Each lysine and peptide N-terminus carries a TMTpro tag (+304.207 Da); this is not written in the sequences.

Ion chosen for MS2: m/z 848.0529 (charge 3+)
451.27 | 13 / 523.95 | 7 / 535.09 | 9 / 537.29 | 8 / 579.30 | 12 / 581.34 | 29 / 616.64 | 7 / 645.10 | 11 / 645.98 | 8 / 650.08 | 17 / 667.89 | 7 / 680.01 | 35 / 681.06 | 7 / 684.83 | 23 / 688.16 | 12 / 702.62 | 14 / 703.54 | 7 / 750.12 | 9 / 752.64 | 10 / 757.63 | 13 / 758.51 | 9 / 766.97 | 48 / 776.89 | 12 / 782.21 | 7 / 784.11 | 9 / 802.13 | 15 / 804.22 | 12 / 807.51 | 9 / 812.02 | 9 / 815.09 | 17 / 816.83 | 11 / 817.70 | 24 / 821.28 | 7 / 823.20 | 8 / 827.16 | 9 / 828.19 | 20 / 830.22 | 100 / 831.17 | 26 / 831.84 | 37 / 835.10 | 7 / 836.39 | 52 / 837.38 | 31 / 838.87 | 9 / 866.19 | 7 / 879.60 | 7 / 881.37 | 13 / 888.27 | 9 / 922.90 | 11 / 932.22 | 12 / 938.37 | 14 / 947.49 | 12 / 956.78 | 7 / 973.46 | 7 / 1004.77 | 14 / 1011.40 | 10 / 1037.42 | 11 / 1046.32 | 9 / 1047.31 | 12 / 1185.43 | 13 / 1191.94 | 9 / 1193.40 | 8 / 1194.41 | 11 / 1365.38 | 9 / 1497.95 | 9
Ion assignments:
451.27: y1 +K
579.30: y2 +Q
680.01: y3 +T
881.37: y5 +NS
817.70: y11++
1004.77: y15++
535.09: b2 +DD
650.08: b3 +D
523.95: b7++
581.34: b8++ +D
645.10: b9++ +Q
766.97: b11++ +NE
888.27: b13++ +EN
932.22: b14++ +S
757.63: b11-H2O++
922.90: b14-H2O++
973.46: b15-H2O++
1037.42: b16-H2O++
1046.32: b7 or b16++
681.06: y3 13C
Likeliest peptide: DDDSGDHDQNEENSTQK [99%]
PTMs: only the fixed ones; Mass error: +0.8 ppm; Protein: Eukaryotic translation initiation factor 4E type 2 (EIF4E2, O60573); Location: 10-26; Organism: Homo sapiens; Neutral mass: 2541.137 Da; Order not fixed by the main ion series: D1-D2, S4-D6, N10-E11

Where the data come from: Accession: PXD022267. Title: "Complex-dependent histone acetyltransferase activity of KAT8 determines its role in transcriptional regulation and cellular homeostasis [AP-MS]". Organism: Homo sapiens. Anti-FLAG M2 immunoprecipitation from THP-1 lysates, on-bead LysC/trypsin digestion, TMTpro 16-plex labelling, high-pH reversed-phase fractionation into superfractions; nanoAcquity UPLC, 50 cm EasySpray column, Orbitrap Fusion Lumos SPS-MS3. Sample details: strain: THP-1; material: cells, anti-FLAG immunoprecipitate; treatment: anti-FLAG pull-down; mixed bait: parental, FLAG-KANSL2, FLAG-KANSL3, FLAG-KAT8. Proteolytic enzyme: trypsin. Which instrument and fragmentation? Orbitrap Fusion Lumos and CID. Fragment masses are of low resolution, good to about 0.5 m/z.